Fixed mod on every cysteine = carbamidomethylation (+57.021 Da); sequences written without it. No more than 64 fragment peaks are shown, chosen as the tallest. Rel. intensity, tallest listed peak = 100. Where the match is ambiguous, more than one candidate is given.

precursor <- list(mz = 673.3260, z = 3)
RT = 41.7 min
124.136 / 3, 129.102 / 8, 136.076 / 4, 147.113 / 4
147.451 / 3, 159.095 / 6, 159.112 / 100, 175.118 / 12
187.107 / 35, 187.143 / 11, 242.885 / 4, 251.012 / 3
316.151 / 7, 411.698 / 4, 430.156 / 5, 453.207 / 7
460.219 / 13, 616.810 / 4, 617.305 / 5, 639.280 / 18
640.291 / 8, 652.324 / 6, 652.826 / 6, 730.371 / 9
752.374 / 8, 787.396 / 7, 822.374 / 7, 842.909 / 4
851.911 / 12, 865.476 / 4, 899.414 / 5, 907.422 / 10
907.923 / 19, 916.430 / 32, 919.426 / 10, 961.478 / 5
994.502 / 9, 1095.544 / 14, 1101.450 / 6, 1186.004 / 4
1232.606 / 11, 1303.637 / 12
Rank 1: SVEENGVAHTELIWYDR
Assignment confidence: high
Modified residues: none
Molecular formula: C89H132N24O30
Monoisotopic mass: 2016.9541 Da
Precursor error: +1.0 ppm
Explained intensity: 77%
Bonds covered: 12 of 16
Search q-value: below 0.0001
Source protein: CYTH domain-containing protein (CELE_F35D11.4, Q20034)
Position in protein: 50-66
Species: Caenorhabditis elegans
Measured neutral mass: 2016.956 Da
Residues the ladder does not order: S1-V2, G6-V7, E11-L12, Y15-D16
Explained peaks:
- 136.076: Y immonium
- 159.095: W immonium
- 159.112: a2+
- 175.118: y1+
- 187.107: b2+
- 316.151: b3+
- 430.156: int(EENG)
- 453.207: y3+
- 616.810: y9++
- 639.280: y4+
- 652.324: y10++
- 652.826: y10++ M+1
- 730.371: y12++
- 752.374: y5+
- 787.396: y13++
- 842.909: y14-H2O++
- 851.911: y14++
- 907.422: y15-H2O++
- 907.923: y15-NH3++
- 916.430: y15++
- 994.502: y7+
- 1095.544: y8+
- 1232.606: y9+
- 1303.637: y10+

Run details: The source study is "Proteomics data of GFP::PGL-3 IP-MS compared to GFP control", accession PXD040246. The specimen is from Caenorhabditis elegans. Sample conditions: material: embryos; treatment: heat stress (26 °C); extract: GFP-Trap immunoprecipitation. Digestion: trypsin. Which instrument and fragmentation? Orbitrap Exploris 480 and HCD.